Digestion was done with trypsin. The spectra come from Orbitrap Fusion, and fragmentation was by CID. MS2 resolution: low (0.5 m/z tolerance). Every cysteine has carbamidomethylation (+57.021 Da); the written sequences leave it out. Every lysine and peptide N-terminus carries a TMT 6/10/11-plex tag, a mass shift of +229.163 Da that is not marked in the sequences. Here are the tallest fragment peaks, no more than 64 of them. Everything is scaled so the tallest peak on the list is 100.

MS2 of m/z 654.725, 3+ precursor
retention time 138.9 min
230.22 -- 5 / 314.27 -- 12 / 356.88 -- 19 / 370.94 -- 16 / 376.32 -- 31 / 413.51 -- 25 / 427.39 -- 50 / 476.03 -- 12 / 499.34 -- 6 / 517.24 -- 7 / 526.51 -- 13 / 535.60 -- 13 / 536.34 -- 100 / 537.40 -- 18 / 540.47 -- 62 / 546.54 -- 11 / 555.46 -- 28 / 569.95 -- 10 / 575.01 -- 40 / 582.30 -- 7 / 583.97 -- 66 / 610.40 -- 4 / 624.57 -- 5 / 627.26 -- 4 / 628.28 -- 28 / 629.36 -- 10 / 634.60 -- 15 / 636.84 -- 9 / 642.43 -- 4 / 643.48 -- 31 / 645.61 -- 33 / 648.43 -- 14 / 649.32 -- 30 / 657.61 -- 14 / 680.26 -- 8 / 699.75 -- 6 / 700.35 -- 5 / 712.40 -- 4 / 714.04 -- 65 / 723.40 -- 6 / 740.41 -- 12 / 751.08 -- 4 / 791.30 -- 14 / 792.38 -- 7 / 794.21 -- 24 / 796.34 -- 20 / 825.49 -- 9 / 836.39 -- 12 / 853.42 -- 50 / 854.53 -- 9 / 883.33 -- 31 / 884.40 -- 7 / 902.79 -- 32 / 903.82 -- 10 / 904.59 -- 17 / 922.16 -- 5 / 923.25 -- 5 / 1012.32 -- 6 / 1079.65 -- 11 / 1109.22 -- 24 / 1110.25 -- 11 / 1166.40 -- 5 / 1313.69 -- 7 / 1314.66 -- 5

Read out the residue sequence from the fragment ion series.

Neutral mass 1961.153 Da (precursor m/z 654.725, 3+).

Beginning at water plus a proton (19.018), read the y ions from the C-terminus:
y1 376.32: +357.30 = K(+229.16)
y2 536.34: +160.02 = C(+57.02)
y3 649.32: +112.98 = L/I
y4 796.34: +147.02 = F
y5 883.33: +86.99 = S
y6 1012.32: +128.99 = E
Difference between MH+ and the last y ion: 949.84 = residues left unassigned

Series: b; read from: N-terminus; start: a proton (1.007):
b2 499.34: +498.33 = tentatively L/I + R, after taking off the terminal +229.16, order unknown
b3 627.26: +127.92 = Q
b4 740.41: +113.15 = L/I
b5 853.42: +113.01 = L/I
b7 1079.65: +226.23 = tentatively E + P, or L/I + L/I, order unknown
b9 1313.69: +234.04 = tentatively A + Y, or F + S, or H + P, or M(+15.99) + S, order unknown
MH+ - H2O - last b ion: 630.46 = residues left unassigned

The complement of y 1012.32 lies 97.43 from b 853.42: P

Result: {498.33}QLLPESFLCK, incomplete where a mass is shown. Read L as L or I.

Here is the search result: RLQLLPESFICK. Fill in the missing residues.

498.33: [+229.1629]-RL, 498.348 by calculation
Whole peptide: calculated 1961.154 Da, measured 1961.153.

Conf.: high, 99%
Peak labels: {"376.32": "y1+ +K", "536.34": "y2+ +C", "649.32": "y3+ +I", "796.34": "y4+ +F", "883.33": "y5+ +S", "1012.32": "y6+ +E", "555.46": "y7++ +P", "499.34": "b2+ +RL", "627.26": "b3+ +Q", "314.27": "b3++", "740.41": "b4+ +L", "370.94": "b4++", "853.42": "b5+ +L", "427.39": "b5++", "476.03": "b6++ +P", "1079.65": "b7+ +E", "540.47": "b7++", "583.97": "b8++ +S", "1313.69": "b9+ +F", "657.61": "b9++", "714.04": "b10++ +I", "794.21": "b11++ +C", "610.40": "b3-NH3+", "836.39": "b5-NH3+", "575.01": "b8-H2O++", "648.43": "b9-H2O++", "712.40": "a4+", "825.49": "a5+", "537.40": "y2+ isotope", "854.53": "b5+ isotope", "884.40": "y5+ isotope", "1314.66": "b9+ isotope"}